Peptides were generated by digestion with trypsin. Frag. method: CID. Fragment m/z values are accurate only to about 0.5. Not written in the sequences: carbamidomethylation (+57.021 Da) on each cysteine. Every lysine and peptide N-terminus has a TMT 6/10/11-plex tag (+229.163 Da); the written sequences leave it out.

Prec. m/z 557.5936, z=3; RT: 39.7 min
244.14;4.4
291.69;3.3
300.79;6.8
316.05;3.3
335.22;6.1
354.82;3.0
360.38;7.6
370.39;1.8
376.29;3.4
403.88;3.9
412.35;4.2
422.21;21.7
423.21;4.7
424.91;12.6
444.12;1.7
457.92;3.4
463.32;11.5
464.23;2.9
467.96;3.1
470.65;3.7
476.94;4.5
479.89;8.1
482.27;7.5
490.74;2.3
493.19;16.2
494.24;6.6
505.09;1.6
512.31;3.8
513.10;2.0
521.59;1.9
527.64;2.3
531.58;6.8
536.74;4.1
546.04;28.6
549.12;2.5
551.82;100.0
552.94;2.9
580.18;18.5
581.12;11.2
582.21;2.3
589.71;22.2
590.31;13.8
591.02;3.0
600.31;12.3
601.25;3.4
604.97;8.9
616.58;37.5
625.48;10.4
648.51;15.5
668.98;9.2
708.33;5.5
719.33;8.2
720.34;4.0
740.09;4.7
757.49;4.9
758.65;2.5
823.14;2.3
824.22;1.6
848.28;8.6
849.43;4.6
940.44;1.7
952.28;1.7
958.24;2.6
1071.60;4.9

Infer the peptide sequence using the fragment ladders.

The precursor sits at m/z 557.5936 with charge 3+, so the neutral mass is 1669.759 Da.

With water plus a proton (19.018) as the starting point, the y ladder from the C-terminus reads:
y2 335.22: +316.20 = a gap (could be C(+57.02) + R, in either order)
y3 422.21: +86.99 = S
y4 493.19: +70.98 = A
y5 580.18: +86.99 = S
y6 708.33: +128.15 = Q
y8 952.28: +243.95 = a gap (could be D + E, or F + P, or L/I + M, or M(+15.99) + P, in either order)
From the final y ion to the whole peptide (MH+): 718.49 = an unresolved gap

For the b series, read from the N-terminus and start from a proton (1.007):
b 549.12: +548.11 = a gap (could be R + Y, after taking off the terminal +229.16, in either order)
b 648.51: +99.39 = V
b 719.33: +70.82 = A
b 848.28: +128.95 = E

From b 848.28, y 708.33 and the neutral mass: 115.16 = D

Together the steps give [548.11 Da]VAEDQSAS[316.20 Da], with each open stretch written as its mass.

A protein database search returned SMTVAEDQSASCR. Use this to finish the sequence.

548.11: [TMT6plex]-SMT, 548.283 by calculation
316.20: C[Carbamidomethyl]R, 316.132 by calculation
Calculated mass 1669.760 Da; observed 1669.759 Da.

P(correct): 0.99
Annotated peaks:
335.22: y2
354.82: y6++
412.35: y7++
422.21: y3
423.21: y3 isotope
424.91: b6++
476.94: y8++
482.27: b7++
493.19: y4
494.24: y4 isotope
512.31: y9++
546.04: b8++
549.12: b3
551.82: precursor-H2O+++
580.18: y5
589.71: b9++
616.58: b10-H2O++
625.48: b10++
648.51: b4
668.98: b11++ or y12-H2O++
708.33: y6
719.33: b5
720.34: b5 isotope
848.28: b6
849.43: b6 isotope
952.28: y8